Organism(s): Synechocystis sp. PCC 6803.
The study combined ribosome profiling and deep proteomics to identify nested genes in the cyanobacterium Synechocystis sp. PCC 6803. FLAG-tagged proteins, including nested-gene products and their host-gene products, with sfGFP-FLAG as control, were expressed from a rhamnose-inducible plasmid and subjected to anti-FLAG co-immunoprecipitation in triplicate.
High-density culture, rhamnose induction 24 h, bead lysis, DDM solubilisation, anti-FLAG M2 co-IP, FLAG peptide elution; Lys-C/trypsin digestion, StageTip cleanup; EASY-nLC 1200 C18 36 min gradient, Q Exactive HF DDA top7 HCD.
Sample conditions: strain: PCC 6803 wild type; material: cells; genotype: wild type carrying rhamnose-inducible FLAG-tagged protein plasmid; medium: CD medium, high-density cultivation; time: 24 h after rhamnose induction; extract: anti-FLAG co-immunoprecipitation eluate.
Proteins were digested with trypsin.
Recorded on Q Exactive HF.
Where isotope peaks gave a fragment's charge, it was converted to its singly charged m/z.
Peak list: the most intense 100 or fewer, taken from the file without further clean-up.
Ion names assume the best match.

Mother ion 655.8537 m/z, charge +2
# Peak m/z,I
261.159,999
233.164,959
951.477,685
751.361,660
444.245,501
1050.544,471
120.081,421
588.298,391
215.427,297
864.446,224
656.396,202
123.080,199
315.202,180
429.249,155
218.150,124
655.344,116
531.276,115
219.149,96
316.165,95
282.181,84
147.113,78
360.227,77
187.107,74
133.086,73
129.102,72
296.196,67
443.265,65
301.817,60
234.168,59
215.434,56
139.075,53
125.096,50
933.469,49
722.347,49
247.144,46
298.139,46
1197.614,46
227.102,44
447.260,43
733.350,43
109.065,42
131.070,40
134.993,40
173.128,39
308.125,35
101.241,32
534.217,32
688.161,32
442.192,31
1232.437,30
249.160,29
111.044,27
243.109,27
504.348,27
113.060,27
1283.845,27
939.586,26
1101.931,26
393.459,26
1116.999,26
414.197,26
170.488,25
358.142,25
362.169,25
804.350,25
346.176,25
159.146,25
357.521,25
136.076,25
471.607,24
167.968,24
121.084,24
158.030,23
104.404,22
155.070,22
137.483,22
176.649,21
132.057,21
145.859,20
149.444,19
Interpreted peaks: 261.159: b(2); 233.164: a(2); 951.477: y(9); 751.361: y(7); 444.245: y(4); 1050.544: y(10); 120.081: F immonium; 588.298: y(6); 864.446: y(8); 429.249: b(4)-H2O; 218.150: y(2); 531.276: y(5); 219.149: internal FV-CO; 147.113: y(1); 360.227: b(3); 187.107: internal VS; 129.102: y(1)-H2O; 234.168: a(2) iso1; 933.469: y(9)-H2O; 247.144: internal FV; 298.139: internal PEA; 1197.614: y(11); 227.102: internal PE; 447.260: b(4); 733.350: y(7)-H2O; 308.125: internal YGS; 136.076: Y immonium; 121.084: F immonium iso1
Top hit: IFVSIYGSPEAK, probability 99%
Modifications: none | Theoretical neutral mass: 1309.6918 Da | Bond coverage: 10 of 11 | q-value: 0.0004 | Neutral mass: 1309.693 Da